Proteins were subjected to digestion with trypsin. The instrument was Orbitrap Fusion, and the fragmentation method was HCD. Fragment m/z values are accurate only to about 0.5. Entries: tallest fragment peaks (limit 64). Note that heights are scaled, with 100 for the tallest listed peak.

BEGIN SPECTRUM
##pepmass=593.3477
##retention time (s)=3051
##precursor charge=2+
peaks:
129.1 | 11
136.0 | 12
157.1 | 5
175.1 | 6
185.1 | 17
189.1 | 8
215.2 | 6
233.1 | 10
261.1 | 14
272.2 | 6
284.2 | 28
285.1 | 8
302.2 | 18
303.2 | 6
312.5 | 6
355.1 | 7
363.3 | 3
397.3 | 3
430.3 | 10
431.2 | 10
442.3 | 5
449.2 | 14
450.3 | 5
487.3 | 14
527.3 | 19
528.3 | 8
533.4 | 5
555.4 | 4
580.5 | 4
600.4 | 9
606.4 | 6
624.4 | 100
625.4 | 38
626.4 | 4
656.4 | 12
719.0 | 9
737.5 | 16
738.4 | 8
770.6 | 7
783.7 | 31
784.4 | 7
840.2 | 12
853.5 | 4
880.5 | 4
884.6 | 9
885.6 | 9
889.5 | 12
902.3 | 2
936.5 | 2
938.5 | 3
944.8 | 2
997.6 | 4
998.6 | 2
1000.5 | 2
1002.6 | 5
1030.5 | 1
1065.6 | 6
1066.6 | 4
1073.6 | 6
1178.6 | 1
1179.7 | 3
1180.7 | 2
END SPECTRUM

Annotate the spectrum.
430.3 (y4); 527.3 (y5 +P); 624.4 (y6 +P); 737.5 (y7 +I); 884.6 (y8 +F); 997.6 (y9 +I); 189.1 (b2 +ST); 302.2 (b3 +I); 449.2 (b4 +F); 853.5 (b8); 129.1 (y1-18); 606.4 (y6-18); 284.2 (b3-18); 450.3 (b4 iso1); 528.3 (y5 iso1); 625.4 (y6 iso1); 998.6 (y9 iso1)

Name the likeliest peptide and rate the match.
STIFIPPPSVK
Confidence: confident
Runners-up: -

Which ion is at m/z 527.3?
m/z 527.3, ion y5, the last 5 residues (PPSVK), charge 1+.

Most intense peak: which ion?
The peak at m/z 624.4 belongs to y6, i.e. the last 6 residues (PPPSVK), charge 1+.

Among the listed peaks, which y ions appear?
y4, y5, y6, y7, y8 and y9.

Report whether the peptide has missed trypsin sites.
It has none.